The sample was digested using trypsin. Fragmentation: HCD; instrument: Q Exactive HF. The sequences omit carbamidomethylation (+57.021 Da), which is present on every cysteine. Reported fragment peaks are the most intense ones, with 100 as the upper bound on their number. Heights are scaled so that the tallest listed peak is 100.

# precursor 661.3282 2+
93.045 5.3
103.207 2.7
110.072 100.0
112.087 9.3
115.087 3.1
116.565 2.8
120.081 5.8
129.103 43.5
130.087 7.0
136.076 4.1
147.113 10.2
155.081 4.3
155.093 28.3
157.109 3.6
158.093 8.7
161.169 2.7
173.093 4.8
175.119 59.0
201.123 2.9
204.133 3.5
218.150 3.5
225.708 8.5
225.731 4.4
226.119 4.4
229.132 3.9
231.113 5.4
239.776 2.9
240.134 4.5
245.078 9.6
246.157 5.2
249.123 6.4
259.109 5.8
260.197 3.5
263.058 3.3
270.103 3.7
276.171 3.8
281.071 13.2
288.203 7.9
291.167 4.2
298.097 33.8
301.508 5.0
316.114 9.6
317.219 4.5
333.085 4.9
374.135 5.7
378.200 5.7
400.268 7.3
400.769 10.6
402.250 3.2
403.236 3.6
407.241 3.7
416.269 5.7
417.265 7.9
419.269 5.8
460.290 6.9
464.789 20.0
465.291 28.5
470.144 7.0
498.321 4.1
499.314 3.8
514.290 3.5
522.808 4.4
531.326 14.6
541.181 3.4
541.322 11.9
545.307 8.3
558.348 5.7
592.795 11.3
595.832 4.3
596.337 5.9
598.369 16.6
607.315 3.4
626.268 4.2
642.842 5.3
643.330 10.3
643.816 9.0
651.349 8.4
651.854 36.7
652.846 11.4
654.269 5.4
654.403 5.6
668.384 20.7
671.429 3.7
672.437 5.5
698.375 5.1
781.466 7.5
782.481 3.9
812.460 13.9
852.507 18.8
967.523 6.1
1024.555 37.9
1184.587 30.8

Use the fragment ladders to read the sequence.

Precursor at m/z 661.3282 and 2+, hence neutral mass 1320.642 Da.

From the C-terminus, the y series, with water plus one proton (19.018) as its origin:
y1 175.119: +156.101 = R
y2 246.157: +71.038 = A
y4 460.290: +214.133 = a gap (could be L/I + T, in either order)
y5 531.326: +71.036 = A
y6 668.384: +137.058 = H
y7 781.466: +113.082 = L/I
y8 852.507: +71.041 = A
y10 1024.555: +172.048 = a gap (could be D + G, in either order)
y11 1184.587: +160.032 = C(+57.02)
Last y ion to whole peptide (MH+): 137.06 = H

b-ion ladder, read starting at the N-terminus, from a single proton (1.007):
b2 298.097: +297.090 = a gap (could be C(+57.02) + H, in either order)
b4 470.144: +172.047 = a gap (could be D + G, in either order)
b5 541.181: +71.037 = A
b6 654.269: +113.088 = L/I

These steps get as far as HC{172.047}ALHA{214.133}AR, leaving the gaps open. L is written for L/I.

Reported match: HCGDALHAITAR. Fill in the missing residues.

Gap 172.047 -> GD (172.048)
Gap 214.133 -> IT (214.132)
The peptide's calculated mass is 1320.636 Da.

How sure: almost certain
Interpreted peaks:
110.072 → H immonium
175.119 → y1
1024.555 → y10
298.097 → b2
1184.587 → y11
668.384 → y6
852.507 → y8
531.326 → y5
592.795 → y11++
112.087 → R-NH3 immonium
158.093 → y1-NH3
781.466 → y7
470.144 → b4
460.290 → y4
654.269 → b6
246.157 → y2
333.085 → CGD internal
173.093 → TA internal
155.081 → TA-H2O internal
229.132 → y2-NH3
270.103 → a2
157.109 → y1-H2O
541.181 → b5